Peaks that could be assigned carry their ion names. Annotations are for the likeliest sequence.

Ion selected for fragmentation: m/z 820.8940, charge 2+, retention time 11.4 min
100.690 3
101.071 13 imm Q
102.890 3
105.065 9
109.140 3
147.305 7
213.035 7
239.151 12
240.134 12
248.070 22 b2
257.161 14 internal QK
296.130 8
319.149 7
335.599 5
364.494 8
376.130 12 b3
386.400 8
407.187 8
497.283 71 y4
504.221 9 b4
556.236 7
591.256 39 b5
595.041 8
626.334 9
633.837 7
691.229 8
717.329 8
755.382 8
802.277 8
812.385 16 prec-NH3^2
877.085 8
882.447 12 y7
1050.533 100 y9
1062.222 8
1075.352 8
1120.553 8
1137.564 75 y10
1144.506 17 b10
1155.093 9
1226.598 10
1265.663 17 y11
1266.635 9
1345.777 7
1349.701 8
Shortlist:
#1 SC(+57.02)QKSPAQQEPPQR, 99%
Elemental formula: C66H109N23O24S | Theoretical neutral mass: 1639.7737 Da | Mass error: -0.1 ppm | Explained intensity: 64% | Bonds covered: 6 of 13

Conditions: Conditions of this sample: run type: standard. MS2 fragmentation method: HCD. The peptides are synthetic standards.